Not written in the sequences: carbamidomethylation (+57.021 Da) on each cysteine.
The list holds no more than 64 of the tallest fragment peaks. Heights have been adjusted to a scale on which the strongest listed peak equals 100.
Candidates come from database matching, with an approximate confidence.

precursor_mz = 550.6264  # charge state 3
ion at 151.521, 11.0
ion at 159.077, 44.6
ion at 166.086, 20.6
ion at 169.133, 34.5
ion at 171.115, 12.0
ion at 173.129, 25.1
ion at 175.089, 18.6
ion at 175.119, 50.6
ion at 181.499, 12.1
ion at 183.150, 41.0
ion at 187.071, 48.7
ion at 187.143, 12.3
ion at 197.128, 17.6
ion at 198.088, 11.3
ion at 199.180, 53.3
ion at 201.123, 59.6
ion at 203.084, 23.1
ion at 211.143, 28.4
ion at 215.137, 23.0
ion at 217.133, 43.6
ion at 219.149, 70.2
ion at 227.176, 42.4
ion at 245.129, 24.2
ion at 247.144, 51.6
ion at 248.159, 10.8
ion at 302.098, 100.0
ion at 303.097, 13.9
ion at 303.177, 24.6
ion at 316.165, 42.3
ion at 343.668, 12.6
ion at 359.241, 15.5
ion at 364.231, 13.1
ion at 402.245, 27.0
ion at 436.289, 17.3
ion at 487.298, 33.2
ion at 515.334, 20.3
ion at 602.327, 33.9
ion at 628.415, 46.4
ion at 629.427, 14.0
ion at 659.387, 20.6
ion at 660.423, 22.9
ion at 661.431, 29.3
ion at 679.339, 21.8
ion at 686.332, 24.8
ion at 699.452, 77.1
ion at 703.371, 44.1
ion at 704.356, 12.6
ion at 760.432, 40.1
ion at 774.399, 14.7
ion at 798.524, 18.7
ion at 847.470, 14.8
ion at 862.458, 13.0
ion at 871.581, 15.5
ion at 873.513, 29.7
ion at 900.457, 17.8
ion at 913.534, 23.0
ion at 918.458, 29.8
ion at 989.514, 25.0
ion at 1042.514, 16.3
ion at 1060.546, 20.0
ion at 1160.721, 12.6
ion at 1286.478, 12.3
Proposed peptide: FVVPFAAGSATDQLAR (0.99)
Molecular formula: C75H116N20O22; Calculated mass: 1648.8573 Da; Precursor error: +0.0 ppm; Share of listed intensity explained: 26%; Cleavages seen: 10 of 15; Source protein: Extra-cytoplasmic solute receptor (bug, Q1LAT5); Residues: 40-55; Taxon: Cupriavidus metallidurans
Peaks accounted for: 175.119 [y1], 359.241 [y3], 487.298 [y4], 602.327 [y5], 703.371 [y6], 774.399 [y7], 918.458 [y9], 989.514 [y10], 1060.546 [y11], 247.144 [b2], 900.457 [y9-H2O], 1042.514 [y11-H2O], 219.149 [a2], 316.165 [internal PFA]

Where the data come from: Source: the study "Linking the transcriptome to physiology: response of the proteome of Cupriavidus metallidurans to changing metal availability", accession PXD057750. organism=Cupriavidus metallidurans CH34. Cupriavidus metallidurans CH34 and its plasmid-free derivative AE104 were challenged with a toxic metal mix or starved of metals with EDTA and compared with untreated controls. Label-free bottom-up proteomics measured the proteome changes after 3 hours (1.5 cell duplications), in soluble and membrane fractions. The sample: medium: Tris-buffered mineral salt medium with sodium gluconate. Digestion: trypsin. Fragmentation: HCD; instrument: Orbitrap Exploris 480.